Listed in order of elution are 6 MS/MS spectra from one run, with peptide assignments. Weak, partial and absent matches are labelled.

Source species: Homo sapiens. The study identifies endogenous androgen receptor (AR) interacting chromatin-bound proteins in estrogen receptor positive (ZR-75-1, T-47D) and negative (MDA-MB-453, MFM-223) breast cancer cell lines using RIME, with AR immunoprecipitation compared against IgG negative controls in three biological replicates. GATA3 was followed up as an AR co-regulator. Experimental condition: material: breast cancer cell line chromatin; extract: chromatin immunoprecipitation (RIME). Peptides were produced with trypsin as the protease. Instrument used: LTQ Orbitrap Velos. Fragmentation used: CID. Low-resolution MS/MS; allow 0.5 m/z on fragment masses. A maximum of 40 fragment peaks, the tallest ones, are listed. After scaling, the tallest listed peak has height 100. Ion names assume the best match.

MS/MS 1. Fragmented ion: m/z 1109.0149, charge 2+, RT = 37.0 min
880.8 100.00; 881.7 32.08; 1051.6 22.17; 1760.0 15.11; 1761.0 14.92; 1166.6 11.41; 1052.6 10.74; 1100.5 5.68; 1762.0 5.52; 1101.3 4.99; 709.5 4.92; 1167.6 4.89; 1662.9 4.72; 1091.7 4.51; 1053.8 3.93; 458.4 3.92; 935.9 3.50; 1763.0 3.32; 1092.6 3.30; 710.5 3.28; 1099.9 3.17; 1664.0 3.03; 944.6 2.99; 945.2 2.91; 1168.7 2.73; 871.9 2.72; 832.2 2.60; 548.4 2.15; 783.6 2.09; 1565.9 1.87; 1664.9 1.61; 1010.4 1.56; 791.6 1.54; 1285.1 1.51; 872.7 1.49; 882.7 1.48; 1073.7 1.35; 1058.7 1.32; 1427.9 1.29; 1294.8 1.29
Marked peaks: 880.8: y17++, 1051.6: y10+ or b10+, 1760.0: y17+, 1761.0: y17+ M+1, 1166.6: b11+ or y11+, 1662.9: y16+, 458.4: b4+, 1664.0: y16+ M+1, 944.6: y18++, 832.2: y16++, 548.4: y5+, 783.6: y15++, 1565.9: y15+, 791.6: y8+
Peptide matches:
1. TPMQPPPSSQDPYGSVSQASR - 0.99
Molecular formula: C93H145N27O34S; Bonds covered: 6 of 20; Protein match: Histone-lysine N-methyltransferase 2C (KMT2C, Q8NEZ4); Protein positions: 2045-2065; Species: Homo sapiens; Measured neutral mass: 2216.015 Da; Residues whose order the peaks leave open: T1-M3, P7-Y13, G14-V16, S17-R21

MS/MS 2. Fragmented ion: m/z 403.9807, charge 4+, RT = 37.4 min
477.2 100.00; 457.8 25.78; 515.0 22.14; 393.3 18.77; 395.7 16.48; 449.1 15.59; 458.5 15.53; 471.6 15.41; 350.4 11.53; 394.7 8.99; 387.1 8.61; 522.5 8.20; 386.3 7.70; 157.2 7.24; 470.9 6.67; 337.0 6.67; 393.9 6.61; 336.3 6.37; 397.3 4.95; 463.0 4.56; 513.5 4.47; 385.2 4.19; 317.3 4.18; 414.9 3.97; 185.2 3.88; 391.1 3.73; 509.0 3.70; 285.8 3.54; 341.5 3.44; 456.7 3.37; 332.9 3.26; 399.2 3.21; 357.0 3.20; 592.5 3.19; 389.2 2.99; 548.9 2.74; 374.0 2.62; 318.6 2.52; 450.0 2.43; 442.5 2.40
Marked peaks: 393.3: b7++, 395.7: y10+++ or b10+++, 471.6: b8++, 414.9: y7++
Peptide matches:
1. EGNQKVERLEVALK - 0.60
Measured neutral mass: 1611.894 Da

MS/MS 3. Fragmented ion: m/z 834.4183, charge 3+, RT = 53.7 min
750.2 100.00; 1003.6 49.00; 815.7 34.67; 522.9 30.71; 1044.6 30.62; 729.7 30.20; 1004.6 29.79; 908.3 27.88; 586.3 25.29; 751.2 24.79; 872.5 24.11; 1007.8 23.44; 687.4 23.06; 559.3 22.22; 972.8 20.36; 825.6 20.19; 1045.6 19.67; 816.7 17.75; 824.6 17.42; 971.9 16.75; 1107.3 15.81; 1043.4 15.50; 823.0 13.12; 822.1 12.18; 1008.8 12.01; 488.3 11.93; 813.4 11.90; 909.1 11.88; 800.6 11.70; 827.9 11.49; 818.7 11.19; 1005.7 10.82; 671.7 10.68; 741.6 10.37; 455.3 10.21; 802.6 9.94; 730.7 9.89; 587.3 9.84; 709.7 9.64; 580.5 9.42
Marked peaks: 750.2: y13++, 1003.6: b9+, 815.7: y14++, 522.9: y9++, 1044.6: y9+, 729.7: b13++, 1004.6: b9+ M+1, 908.3: b16++, 872.5: b8+, 1007.8: b18++, 687.4: y6+, 559.3: y5+, 1045.6: y9+ M+1, 971.9: b17++, 1107.3: b20++, 1043.4: b19++, 488.3: y4+, 800.6: y7+, 580.5: y10++
Peptide matches:
1. SSMTRPVLMPNQDPFLQAAQNR - 0.90
Molecular formula: C106H173N33O33S2; Bonds covered: 10 of 21; Protein match: Histone-lysine N-methyltransferase 2C (KMT2C, Q8NEZ4); Protein positions: 2236-2257; Species: Homo sapiens; Measured neutral mass: 2500.233 Da; Residues whose order the peaks leave open: S1-L8, P10-Q12, P14-F15, N21-R22

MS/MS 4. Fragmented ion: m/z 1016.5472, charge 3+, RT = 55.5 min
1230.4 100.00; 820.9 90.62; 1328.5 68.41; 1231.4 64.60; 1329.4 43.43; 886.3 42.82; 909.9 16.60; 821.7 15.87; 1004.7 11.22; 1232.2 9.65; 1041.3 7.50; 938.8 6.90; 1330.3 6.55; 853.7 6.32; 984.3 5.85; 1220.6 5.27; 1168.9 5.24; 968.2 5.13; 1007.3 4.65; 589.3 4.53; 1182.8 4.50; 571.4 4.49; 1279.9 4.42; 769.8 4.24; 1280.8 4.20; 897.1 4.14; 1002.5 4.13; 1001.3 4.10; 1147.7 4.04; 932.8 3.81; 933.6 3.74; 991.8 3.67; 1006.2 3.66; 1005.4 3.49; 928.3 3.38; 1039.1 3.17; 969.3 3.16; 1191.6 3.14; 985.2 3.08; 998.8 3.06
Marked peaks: 1230.4: y24++, 820.9: y24+++, 1328.5: y26++, 909.9: y27+++ or b19-NH3++, 968.2: b10+, 589.3: b6+, 969.3: b10+ M+1
Peptide matches:
1. FSSAPVPPNALSSSPAPNIQTGRPLVLSSR - 0.90
Molecular formula: C134H219N39O42; Bonds covered: 3 of 29; Protein match: Nuclear receptor coactivator 6 (NCOA6, Q14686); Protein positions: 1708-1737; Species: Homo sapiens; Measured neutral mass: 3046.620 Da; Residues whose order the peaks leave open: F1-A4, P5-V6, P7-A10, L11-R30

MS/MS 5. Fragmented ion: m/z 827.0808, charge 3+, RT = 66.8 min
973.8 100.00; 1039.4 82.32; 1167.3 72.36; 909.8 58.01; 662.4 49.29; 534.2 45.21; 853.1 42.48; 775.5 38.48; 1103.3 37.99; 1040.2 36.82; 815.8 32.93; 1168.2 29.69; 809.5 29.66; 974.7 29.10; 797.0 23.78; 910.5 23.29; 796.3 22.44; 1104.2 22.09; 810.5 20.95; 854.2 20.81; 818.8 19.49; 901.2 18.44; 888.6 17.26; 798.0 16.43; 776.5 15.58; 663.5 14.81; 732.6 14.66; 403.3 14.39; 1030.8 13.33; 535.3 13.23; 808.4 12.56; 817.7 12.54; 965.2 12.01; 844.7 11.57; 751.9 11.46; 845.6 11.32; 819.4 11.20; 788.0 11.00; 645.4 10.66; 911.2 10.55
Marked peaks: 973.8: b15++, 1039.4: b16++, 1167.3: b18++, 909.8: b14++, 662.4: y5+, 534.2: y4+, 853.1: b13++, 775.5: y6+, 1103.3: b17++, 796.3: b12++, 888.6: y7+, 776.5: y6+ M+1, 663.5: y5+ M+1, 732.6: b11++, 403.3: y3+, 1030.8: y16++, 535.3: y4+ M+1, 808.4: y13++, 751.9: y12++, 645.4: y5-NH3+
Peptide matches:
1. KQYEEWLQETQQLLQMQQK - 0.99
Molecular formula: C109H171N29O35S; Bonds covered: 11 of 18; Protein match: Histone-lysine N-methyltransferase 2C (KMT2C, Q8NEZ4); Protein positions: 3178-3196; Species: Homo sapiens; Measured neutral mass: 2478.221 Da; Residues whose order the peaks leave open: K1-Y3, E4-W6, Q8-Q11

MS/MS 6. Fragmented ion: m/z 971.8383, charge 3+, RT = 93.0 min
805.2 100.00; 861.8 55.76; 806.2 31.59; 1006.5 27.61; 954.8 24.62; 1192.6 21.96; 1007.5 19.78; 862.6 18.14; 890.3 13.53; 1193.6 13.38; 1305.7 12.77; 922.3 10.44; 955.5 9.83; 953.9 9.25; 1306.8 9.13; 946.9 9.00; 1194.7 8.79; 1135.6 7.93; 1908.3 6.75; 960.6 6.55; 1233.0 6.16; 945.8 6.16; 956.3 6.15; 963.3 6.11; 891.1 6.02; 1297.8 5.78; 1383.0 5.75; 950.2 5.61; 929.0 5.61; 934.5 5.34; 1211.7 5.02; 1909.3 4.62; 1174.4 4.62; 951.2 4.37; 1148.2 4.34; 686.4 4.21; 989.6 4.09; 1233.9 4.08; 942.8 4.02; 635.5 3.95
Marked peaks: 805.2: b15++, 861.8: b16++, 1006.5: y9+, 954.8: b18++, 1192.6: y11+, 1007.5: y9+ M+1, 890.3: b17++, 1193.6: y11+ M+1, 1305.7: y12+, 1306.8: y12+ M+1, 1135.6: y10+, 1908.3: b18+, 1233.0: b23++, 934.5: b9+, 1211.7: b11+, 1909.3: b18+ M+1, 989.6: y9-NH3+
Peptide matches:
1. TPILPANVQNYGLNIIGEPFLQAETSN - 0.90
Molecular formula: C131H205N33O42; Bonds covered: 7 of 26; Protein match: Isoform 6 of Nuclear factor 1 B-type (NFIB, O00712-6); Protein positions: 283-309; Species: Homo sapiens; Measured neutral mass: 2912.493 Da; Residues whose order the peaks leave open: T1-Q9, N10-Y11, G12-I15, P19-A23, E24-N27